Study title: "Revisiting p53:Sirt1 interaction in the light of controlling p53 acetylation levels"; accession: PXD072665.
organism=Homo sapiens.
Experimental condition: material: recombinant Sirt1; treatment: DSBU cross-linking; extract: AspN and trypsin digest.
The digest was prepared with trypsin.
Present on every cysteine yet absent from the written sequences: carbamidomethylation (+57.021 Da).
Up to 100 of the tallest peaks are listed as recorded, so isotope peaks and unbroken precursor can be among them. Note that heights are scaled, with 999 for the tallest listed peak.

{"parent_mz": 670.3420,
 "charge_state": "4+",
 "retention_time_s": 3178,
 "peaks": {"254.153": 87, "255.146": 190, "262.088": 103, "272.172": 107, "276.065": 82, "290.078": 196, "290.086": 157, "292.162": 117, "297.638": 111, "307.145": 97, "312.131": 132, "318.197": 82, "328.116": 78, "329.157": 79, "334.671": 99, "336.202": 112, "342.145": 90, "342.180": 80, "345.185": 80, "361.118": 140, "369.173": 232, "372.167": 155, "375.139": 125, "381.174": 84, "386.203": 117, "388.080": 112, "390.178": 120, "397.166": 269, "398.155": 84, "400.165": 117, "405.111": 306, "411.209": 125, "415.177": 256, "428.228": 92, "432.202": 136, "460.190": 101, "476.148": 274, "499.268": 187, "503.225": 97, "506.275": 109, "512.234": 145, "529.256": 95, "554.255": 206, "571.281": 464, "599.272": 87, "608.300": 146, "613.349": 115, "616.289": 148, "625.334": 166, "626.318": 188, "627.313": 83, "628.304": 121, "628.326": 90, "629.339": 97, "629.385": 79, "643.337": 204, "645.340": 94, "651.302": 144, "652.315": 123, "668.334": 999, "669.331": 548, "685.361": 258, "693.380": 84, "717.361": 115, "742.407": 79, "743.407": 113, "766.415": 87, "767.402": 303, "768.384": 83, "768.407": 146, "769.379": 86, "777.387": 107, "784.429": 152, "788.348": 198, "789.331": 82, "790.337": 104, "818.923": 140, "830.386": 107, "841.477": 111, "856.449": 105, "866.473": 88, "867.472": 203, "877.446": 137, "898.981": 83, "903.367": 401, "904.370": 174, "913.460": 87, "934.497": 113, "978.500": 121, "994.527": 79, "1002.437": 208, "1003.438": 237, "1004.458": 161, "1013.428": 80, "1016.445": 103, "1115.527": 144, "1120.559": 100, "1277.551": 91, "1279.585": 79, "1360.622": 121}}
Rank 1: YKVDCEAVRGDIFNQVVPRCPR [strong]
Mods: only the fixed ones; Molecular formula: C115H184N36O34S2; Mass error: +6.4 ppm; Intensity explained: 34%; Bonds covered: 8 of 21; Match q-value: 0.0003; Protein match: NAD-dependent protein deacetylase sirtuin-1 (SIRT1, Q96EB6); Location: 376-397; Species: Homo sapiens; Neutral mass: 2677.339 Da; Residues the ladder does not order: Y1-K2, V3-D11, I12-F13, Q15-V16, P18-R19, P21-R22
Explained peaks:
y5-NH3+	668.334
y4-NH3+	571.281
int DCE	405.111
y6-NH3+	767.402
int DCEA	476.148
y5+	685.361
y3-NH3+	415.177
y2-NH3+	255.146
y6+	784.429
y6-NH3+ 13C	768.407
int CEA	361.118
y3+	432.202
int FNQ	390.178
b2+	292.162
y8++	506.275
y2+	272.172
b13++	777.387
int CEAV	460.190
y5-NH3++	334.671
int VRGD	428.228
y10-NH3++	628.326
y7-NH3+	866.473
y11++	693.380
b13-H2O++	768.384
int NQV	342.180
int RGD	329.157
y8-NH3+	994.527